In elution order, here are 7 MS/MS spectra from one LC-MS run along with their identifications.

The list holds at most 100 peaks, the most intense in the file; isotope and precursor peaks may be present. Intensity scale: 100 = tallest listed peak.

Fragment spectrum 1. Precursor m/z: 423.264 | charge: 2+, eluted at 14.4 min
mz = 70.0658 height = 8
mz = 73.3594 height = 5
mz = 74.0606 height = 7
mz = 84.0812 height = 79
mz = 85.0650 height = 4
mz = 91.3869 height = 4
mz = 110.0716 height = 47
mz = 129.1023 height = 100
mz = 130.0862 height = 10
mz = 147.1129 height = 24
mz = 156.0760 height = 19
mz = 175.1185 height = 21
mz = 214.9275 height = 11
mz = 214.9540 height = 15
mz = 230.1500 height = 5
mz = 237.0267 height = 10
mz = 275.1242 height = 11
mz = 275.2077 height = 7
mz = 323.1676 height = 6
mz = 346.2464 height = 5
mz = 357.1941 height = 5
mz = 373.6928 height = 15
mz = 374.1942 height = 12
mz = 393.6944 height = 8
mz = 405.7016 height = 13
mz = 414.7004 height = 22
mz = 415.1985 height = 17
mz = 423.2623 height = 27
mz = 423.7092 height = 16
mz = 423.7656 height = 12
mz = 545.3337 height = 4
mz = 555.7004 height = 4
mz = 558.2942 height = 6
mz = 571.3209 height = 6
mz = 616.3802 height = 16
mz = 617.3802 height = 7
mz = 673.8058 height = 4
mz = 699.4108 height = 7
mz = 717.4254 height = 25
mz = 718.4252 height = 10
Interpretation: KTAGAAAKK 99%
PTMs: none; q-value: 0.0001; Organism: Mus musculus; Observed mass: 844.513 Da; Order taken from the database: A3-A6
Peak identities: 74.0606 is T immonium, 84.0812 is K-NH3 immonium, 129.1023 is y1-H2O, 130.0862 is y1-NH3, 147.1129 is y1, 230.1500 is b2, 275.2077 is y2, 346.2464 is y3, 423.2623 is prec++, 423.7656 is prec++ 13C, 571.3209 is b7, 616.3802 is y7, 617.3802 is y7 13C, 699.4108 is b8, 717.4254 is y8, 718.4252 is y8 13C

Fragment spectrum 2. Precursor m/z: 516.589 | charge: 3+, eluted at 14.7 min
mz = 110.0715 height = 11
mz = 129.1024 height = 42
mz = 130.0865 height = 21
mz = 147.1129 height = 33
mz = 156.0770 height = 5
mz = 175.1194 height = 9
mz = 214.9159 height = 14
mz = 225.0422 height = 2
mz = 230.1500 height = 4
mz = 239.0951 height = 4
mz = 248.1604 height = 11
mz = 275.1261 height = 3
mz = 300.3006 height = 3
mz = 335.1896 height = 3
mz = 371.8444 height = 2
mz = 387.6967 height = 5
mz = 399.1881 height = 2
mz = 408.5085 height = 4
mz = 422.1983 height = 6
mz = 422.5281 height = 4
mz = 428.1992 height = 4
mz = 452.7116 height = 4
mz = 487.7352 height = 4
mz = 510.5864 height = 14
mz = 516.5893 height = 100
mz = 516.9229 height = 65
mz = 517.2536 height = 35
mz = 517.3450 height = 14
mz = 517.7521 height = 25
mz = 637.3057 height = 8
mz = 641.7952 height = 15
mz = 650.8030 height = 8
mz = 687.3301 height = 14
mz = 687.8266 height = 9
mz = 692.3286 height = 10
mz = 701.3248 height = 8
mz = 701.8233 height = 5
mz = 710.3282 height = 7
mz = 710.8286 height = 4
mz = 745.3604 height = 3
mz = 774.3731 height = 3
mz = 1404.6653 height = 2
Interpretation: RASSRSEHSGGTSTK 90%
PTMs: none; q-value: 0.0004; Organism: Mus musculus; Observed mass: 1546.745 Da; Order taken from the database: R1-E7, S9-T12
Peak identities: 110.0715 is H immonium, 129.1024 is y1-H2O, 130.0865 is y1-NH3, 147.1129 is y1, 230.1500 is y2-H2O, 248.1604 is y2, 335.1896 is y3, 387.6967 is b7++, 510.5864 is prec-H2O+++, 516.5893 is prec+++, 516.9229 is prec+++ 13C, 517.2536 is prec+++ 13C2, 637.3057 is y7, 641.7952 is b13-H2O++, 650.8030 is b13++, 687.3301 is y14-H2O++, 687.8266 is y14-H2O++ 13C, 692.3286 is b14-H2O++, 701.3248 is b14++, 701.8233 is b14++ 13C, 774.3731 is b7

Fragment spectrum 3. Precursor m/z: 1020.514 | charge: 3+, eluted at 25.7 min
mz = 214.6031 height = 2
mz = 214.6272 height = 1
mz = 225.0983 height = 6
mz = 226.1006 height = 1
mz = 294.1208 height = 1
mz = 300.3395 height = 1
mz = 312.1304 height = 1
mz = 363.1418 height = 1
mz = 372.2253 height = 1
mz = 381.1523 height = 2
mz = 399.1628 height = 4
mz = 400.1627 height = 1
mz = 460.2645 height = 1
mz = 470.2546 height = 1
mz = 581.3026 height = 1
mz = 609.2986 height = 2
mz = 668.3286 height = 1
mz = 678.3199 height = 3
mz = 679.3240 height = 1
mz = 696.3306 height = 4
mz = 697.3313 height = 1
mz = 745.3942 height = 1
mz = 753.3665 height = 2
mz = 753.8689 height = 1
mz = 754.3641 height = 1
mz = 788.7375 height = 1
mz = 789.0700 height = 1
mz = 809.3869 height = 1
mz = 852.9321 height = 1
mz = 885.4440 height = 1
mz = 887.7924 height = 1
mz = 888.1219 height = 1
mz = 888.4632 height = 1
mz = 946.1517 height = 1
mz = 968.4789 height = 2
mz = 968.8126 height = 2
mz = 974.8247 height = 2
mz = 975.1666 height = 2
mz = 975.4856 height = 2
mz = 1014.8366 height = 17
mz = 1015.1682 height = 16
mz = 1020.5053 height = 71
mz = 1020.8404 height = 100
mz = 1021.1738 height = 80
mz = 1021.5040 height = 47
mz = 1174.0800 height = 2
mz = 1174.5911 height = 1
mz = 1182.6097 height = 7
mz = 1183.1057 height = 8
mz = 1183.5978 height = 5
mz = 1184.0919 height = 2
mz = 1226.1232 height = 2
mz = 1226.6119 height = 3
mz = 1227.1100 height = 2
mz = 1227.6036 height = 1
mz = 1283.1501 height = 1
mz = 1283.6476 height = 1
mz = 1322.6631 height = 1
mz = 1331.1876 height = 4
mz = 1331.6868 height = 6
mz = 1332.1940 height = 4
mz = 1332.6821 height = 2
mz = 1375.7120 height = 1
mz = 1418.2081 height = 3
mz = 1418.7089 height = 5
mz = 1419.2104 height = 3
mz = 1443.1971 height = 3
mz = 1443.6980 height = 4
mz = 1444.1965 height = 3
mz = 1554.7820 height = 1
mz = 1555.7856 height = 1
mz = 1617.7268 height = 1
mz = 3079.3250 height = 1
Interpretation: HSSSPLSPGGPTHLAKPTATSSSERERER 90%
PTMs: none; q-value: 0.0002; Organism: Mus musculus; Observed mass: 3058.520 Da; Order taken from the database: P5-L6, P8-L14, A15-K16, P17-E24, R25-E26, R27-E28
Peak identities: 225.0983 is b2, 226.1006 is b2 13C, 294.1208 is b3-H2O, 312.1304 is b3, 381.1523 is b4-H2O, 399.1628 is b4, 400.1627 is b4 13C, 460.2645 is y3, 581.3026 is a6, 609.2986 is b6, 678.3199 is b7-H2O, 679.3240 is b7-H2O 13C, 696.3306 is b7, 697.3313 is b7 13C, 745.3942 is y5, 753.3665 is y13++, 753.8689 is y13++ 13C, 754.3641 is y13++ 13C2, 852.9321 is y15++, 974.8247 is y28+++, 975.1666 is y28+++ 13C, 1014.8366 is prec-NH3+++, 1015.1682 is prec-NH3+++ 13C, 1020.5053 is prec+++, 1020.8404 is prec+++ 13C, 1021.1738 is prec+++ 13C2, 1021.5040 is prec+++ 13C3, 1174.0800 is y22-NH3++, 1174.5911 is y22-NH3++ 13C, 1182.6097 is y22++, 1183.1057 is y22++ 13C, 1183.5978 is y22++ 13C2, 1184.0919 is y22++ 13C3, 1226.1232 is y23++, 1322.6631 is y25-NH3++, 1331.1876 is y25++, 1331.6868 is y25++ 13C, 1332.1940 is y25++ 13C2, 1418.2081 is y27++, 1418.7089 is y27++ 13C, 1419.2104 is y27++ 13C2, 1443.1971 is b28++, 1443.6980 is b28++ 13C, 1444.1965 is b28++ 13C2, 1554.7820 is b16, 1555.7856 is b16 13C

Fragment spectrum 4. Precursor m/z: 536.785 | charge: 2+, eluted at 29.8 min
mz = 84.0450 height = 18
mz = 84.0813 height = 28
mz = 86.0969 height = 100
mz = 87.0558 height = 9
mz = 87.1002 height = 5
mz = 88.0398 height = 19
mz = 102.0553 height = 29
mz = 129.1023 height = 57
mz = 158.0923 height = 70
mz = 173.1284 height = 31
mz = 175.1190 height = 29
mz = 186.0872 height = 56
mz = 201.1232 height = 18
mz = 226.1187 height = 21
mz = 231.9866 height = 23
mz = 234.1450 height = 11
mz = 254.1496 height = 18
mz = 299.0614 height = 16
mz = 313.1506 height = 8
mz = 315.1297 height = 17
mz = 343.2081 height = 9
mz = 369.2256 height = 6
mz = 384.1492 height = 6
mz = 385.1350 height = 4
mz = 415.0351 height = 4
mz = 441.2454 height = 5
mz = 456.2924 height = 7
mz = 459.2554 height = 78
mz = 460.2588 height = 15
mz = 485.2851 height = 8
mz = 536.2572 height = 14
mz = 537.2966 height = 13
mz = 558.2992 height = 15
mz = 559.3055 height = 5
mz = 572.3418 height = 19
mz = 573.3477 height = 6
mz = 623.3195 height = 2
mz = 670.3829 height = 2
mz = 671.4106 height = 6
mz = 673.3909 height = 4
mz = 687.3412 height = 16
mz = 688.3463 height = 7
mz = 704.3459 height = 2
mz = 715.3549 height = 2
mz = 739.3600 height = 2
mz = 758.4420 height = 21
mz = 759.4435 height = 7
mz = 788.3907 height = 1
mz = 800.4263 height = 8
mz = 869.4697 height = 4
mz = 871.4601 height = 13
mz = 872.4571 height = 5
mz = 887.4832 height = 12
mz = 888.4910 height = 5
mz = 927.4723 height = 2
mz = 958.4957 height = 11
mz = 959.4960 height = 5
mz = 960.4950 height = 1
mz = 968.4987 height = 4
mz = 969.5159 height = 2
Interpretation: NAESVLPQSK 99%
PTMs: none; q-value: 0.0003; Organism: Mus musculus; Observed mass: 1071.555 Da; Order taken from the database: N1-A2, P7-Q8, S9-K10
Peak identities: 84.0450 is E-H2O immonium, 84.0813 is K-NH3 immonium, 86.0969 is L/I immonium, 87.0558 is a1, 87.1002 is L/I immonium 13C, 102.0553 is E immonium, 129.1023 is y1-H2O, 158.0923 is a2, 186.0872 is b2, 226.1187 is int. PQ, 234.1450 is y2, 313.1506 is int. PQS, 315.1297 is b3, 384.1492 is b4-H2O, 385.1350 is b4-NH3, 441.2454 is y4-H2O, 459.2554 is y4, 460.2588 is y4 13C, 572.3418 is y5, 573.3477 is y5 13C, 671.4106 is y6, 758.4420 is y7, 759.4435 is y7 13C, 869.4697 is y8-H2O, 887.4832 is y8, 888.4910 is y8 13C

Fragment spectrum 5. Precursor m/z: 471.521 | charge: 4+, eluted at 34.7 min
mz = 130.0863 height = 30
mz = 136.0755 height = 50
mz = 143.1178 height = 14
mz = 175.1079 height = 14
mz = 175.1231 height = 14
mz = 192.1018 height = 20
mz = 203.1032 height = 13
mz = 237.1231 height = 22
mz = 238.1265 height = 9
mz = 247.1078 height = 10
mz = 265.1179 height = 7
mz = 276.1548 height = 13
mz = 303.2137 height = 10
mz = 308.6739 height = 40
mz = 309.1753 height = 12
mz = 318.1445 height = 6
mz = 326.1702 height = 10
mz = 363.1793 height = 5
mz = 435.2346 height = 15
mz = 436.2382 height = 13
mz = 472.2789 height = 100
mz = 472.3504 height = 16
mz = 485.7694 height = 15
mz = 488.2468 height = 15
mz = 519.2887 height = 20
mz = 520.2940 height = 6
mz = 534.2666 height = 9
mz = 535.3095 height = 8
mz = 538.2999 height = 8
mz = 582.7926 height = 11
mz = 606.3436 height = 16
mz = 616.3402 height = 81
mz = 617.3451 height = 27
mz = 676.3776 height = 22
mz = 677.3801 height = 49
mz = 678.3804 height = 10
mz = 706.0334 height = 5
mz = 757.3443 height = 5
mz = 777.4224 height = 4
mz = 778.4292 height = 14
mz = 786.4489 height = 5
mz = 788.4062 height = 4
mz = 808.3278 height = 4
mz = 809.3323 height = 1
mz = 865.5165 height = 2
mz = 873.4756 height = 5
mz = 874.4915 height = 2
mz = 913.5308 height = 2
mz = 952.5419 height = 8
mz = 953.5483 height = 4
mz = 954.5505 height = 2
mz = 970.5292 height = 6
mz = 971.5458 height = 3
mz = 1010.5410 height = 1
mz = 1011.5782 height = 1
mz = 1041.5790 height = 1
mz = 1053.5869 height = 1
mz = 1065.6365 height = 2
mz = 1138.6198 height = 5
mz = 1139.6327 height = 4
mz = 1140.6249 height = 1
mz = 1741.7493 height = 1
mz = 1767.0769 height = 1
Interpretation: TTSTLLKPAPSGLPSERK 99%
PTMs: none; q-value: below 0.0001; Organism: Mus musculus; Observed mass: 1882.055 Da; Order taken from the database: S3-K7, P8-A9, G12-L13, S15-E16, R17-K18
Peak identities: 130.0863 is y1-NH3, 175.1079 is a2, 203.1032 is b2, 303.2137 is y2, 308.6739 is y5++, 309.1753 is y5++ 13C, 485.7694 is y9++, 519.2887 is y4, 520.2940 is y4 13C, 616.3402 is y5, 617.3451 is y5 13C, 786.4489 is y7, 873.4756 is y8, 913.5308 is b9, 970.5292 is y9, 1138.6198 is y11, 1139.6327 is y11 13C

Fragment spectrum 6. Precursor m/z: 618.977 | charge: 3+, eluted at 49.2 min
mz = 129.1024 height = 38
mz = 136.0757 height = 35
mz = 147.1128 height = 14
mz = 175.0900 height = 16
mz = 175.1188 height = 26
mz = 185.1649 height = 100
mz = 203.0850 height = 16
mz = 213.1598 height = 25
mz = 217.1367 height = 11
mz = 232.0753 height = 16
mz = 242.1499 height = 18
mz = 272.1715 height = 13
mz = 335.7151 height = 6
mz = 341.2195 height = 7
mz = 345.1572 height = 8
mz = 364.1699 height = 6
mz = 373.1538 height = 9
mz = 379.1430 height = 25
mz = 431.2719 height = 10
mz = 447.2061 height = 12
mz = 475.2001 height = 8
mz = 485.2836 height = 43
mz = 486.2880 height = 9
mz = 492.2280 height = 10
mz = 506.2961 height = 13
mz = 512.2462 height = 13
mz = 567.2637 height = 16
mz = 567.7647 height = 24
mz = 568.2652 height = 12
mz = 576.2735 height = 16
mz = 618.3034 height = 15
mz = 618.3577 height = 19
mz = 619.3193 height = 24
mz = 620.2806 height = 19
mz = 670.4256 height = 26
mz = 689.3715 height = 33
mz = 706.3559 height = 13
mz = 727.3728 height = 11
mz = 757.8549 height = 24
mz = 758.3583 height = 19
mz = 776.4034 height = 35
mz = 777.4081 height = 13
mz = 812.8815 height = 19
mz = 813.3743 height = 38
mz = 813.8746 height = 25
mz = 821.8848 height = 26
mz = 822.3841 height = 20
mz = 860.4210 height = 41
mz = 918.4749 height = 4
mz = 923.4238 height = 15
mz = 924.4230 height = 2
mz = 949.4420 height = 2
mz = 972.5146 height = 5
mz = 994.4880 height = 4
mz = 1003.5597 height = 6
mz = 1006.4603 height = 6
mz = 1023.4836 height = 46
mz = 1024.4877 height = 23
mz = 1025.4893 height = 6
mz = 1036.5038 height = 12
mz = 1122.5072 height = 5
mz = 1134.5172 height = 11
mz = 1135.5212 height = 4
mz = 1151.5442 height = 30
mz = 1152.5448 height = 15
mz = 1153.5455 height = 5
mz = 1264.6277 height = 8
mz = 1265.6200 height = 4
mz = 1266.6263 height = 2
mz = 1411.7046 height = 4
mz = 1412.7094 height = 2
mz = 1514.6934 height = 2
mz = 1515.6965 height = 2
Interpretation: VIQCFIQYGNEEQRK 99%
PTMs: none; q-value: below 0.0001; Organism: Mus musculus; Observed mass: 1853.909 Da; Order taken from the database: V1-I2, G9-E12, Q13-R14
Peak identities: 129.1024 is y1-H2O, 136.0757 is Y immonium, 147.1128 is y1, 185.1649 is a2, 213.1598 is b2, 232.0753 is int. QC, 242.1499 is int. IQ, 341.2195 is b3, 345.1572 is int. IQC, 364.1699 is int. CFI, 379.1430 is int. QCF, 431.2719 is y3, 492.2280 is int. IQCF, 512.2462 is y8++, 567.7647 is y9-NH3++, 568.2652 is y9-NH3++ 13C, 576.2735 is y9++, 706.3559 is y11++, 757.8549 is y12++, 758.3583 is y12++ 13C, 812.8815 is y13-H2O++, 813.3743 is y13-NH3++, 813.8746 is y13-NH3++ 13C, 821.8848 is y13++, 822.3841 is y13++ 13C, 860.4210 is y7, 1006.4603 is y8-NH3, 1023.4836 is y8, 1024.4877 is y8 13C, 1025.4893 is y8 13C2, 1134.5172 is y9-NH3, 1135.5212 is y9-NH3 13C, 1151.5442 is y9, 1152.5448 is y9 13C, 1153.5455 is y9 13C2, 1264.6277 is y10, 1265.6200 is y10 13C, 1266.6263 is y10 13C2, 1411.7046 is y11, 1412.7094 is y11 13C, 1514.6934 is y12, 1515.6965 is y12 13C

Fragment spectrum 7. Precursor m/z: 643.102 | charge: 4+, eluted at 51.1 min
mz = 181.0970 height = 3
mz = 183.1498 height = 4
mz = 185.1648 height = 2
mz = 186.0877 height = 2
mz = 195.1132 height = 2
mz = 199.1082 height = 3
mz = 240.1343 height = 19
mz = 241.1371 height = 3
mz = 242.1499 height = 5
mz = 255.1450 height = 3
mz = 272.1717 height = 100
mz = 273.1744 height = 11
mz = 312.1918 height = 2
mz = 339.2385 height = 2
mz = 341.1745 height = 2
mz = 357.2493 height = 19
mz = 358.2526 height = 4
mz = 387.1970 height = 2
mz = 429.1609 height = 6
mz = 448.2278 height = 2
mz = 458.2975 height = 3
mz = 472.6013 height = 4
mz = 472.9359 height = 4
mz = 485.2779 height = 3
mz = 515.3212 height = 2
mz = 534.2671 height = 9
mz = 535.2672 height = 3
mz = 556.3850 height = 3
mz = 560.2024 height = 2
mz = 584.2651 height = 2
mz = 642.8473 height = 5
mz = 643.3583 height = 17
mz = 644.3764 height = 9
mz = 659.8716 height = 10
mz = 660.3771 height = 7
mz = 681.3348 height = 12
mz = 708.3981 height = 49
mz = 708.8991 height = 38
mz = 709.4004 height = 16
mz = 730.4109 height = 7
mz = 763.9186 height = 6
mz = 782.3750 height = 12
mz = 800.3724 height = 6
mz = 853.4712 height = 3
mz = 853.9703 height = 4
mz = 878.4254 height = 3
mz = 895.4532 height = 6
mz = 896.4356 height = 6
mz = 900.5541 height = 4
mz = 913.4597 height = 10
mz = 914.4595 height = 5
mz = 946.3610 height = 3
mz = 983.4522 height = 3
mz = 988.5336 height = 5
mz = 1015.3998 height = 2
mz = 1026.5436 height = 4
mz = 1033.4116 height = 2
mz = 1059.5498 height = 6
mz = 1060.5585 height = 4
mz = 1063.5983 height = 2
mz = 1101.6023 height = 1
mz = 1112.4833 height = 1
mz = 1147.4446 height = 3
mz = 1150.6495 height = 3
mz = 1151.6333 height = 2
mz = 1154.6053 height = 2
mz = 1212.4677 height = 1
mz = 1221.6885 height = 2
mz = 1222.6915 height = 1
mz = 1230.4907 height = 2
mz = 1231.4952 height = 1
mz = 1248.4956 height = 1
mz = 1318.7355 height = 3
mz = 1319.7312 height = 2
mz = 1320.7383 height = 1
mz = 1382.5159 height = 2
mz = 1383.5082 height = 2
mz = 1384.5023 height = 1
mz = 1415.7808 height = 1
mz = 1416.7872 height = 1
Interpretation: EKENTPTILQPPASYSGTVAKPLK 90%
PTMs: none; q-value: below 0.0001; Organism: Mus musculus; Observed mass: 2568.379 Da; Order taken from the database: E1-T7, S16-V19, A20-K21, P22-K24
Peak identities: 181.0970 is int. TP-H2O, 195.1132 is int. PP, 199.1082 is int. TP, 240.1343 is b2-H2O, 241.1371 is b2-H2O 13C, 242.1499 is int. LQ, 312.1918 is int. PTI, 339.2385 is y3-H2O, 357.2493 is y3, 358.2526 is y3 13C, 448.2278 is b8-H2O++, 472.6013 is y14+++, 472.9359 is y14+++ 13C, 556.3850 is y5, 584.2651 is b5-H2O, 659.8716 is y13++, 660.3771 is y13++ 13C, 708.3981 is y14++, 708.8991 is y14++ 13C, 709.4004 is y14++ 13C2, 763.9186 is y15-NH3++, 782.3750 is b7-H2O, 800.3724 is b7, 895.4532 is b8-H2O, 896.4356 is b8-NH3, 900.5541 is y9, 913.4597 is b8, 914.4595 is b8 13C, 1026.5436 is b9, 1063.5983 is y10, 1150.6495 is y11, 1154.6053 is b10, 1221.6885 is y12, 1222.6915 is y12 13C, 1318.7355 is y13, 1319.7312 is y13 13C, 1320.7383 is y13 13C2, 1415.7808 is y14, 1416.7872 is y14 13C

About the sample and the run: Organism(s): Mus musculus. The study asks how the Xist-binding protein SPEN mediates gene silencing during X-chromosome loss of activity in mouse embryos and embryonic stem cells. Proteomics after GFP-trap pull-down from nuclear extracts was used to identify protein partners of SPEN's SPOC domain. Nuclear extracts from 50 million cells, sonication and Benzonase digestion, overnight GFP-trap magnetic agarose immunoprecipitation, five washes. Enzyme used for proteolysis: trypsin. The instrument in this experiment was Q Exactive HF-X; ions were fragmented by HCD.